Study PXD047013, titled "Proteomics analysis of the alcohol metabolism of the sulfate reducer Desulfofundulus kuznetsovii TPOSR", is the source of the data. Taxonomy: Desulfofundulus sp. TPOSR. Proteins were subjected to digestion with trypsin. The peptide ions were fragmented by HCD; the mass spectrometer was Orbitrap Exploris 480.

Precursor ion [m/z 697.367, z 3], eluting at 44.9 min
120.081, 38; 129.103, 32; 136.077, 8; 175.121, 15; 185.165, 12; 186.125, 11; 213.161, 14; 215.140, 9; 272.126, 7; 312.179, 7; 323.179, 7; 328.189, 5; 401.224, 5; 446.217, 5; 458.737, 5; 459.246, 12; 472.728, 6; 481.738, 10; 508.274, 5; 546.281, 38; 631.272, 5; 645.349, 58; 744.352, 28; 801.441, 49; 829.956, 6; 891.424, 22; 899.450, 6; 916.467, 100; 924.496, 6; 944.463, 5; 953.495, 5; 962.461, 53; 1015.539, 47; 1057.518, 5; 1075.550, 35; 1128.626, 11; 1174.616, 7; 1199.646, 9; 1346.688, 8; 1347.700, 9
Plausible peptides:
  GKGGDDTLFALVDGVVSFHR | 99%
Monoisotopic mass: 2089.0593 Da
From protein: Large ribosomal subunit protein bL27 (rpmA, A0A1M6FIC6)
Position in protein: 52-71
Measured neutral mass: 2089.079 Da
Stretches of unproven order: G1-K2, G3-T7, G14-V15
Peak assignments: 120.081: immonium F, 175.121: y1, 185.165: internal LV-CO, 186.125: b2, 213.161: internal LV, 215.140: internal TL, 272.126: internal VDG, 312.179: y2, 323.179: y5++, 328.189: internal LVD, 401.224: y7++, 446.217: b9++, 458.737: y8++, 459.246: y3, 472.728: b10-H2O++, 481.738: b10++, 508.274: y9++, 546.281: y4, 631.272: b7, 645.349: y5, 744.352: b8, 801.441: y7, 891.424: b9, 899.450: y8-NH3, 916.467: y8, 962.461: b10, 1015.539: y9, 1075.550: b11, 1128.626: y10, 1174.616: b12